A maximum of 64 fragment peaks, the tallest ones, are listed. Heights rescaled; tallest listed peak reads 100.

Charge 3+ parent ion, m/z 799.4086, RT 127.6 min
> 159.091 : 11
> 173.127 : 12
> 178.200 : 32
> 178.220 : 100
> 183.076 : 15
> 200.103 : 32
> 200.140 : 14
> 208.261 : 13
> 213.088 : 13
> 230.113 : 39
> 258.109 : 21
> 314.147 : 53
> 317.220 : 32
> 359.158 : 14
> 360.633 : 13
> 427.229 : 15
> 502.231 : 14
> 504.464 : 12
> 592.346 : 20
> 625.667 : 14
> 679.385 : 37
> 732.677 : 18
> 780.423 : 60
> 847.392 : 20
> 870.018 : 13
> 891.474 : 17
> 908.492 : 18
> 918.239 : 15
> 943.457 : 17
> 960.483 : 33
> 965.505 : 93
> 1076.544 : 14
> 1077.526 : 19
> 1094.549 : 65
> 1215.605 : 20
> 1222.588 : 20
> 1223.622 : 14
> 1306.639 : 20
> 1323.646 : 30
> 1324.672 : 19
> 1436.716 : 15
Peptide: AQNLYQELLTQEGQTSFQGLK
P(correct): 99%
Mods: none; Calculated mass: 2395.2020 Da; Precursor error: +0.8 ppm; Cleavages seen: 14 of 20; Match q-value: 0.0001
Fragment ions: 183.076: b2-NH3; 200.103: b2; 230.113: internal-TQ; 258.109: internal-QE; 314.147: b3; 317.220: y3; 359.158: internal-TQE; 427.229: b4; 592.346: y5; 679.385: y6; 780.423: y7; 847.392: b7; 891.474: y8-NH3; 908.492: y8; 943.457: b8-NH3; 960.483: b8; 965.505: y9; 1076.544: y10-H2O; 1077.526: y10-NH3; 1094.549: y10; 1222.588: y11; 1306.639: y12-NH3; 1323.646: y12; 1436.716: y13

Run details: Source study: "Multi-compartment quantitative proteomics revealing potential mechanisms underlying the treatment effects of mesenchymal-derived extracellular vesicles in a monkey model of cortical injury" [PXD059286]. Origin (species): Macaca mulatta. The sample: material: depleted plasma; health: cortical injury of primary motor cortex; time: 14 days after injury (before second infusion). Digestion was done with trypsin. Instrument: Orbitrap Fusion Lumos (fragmentation by HCD).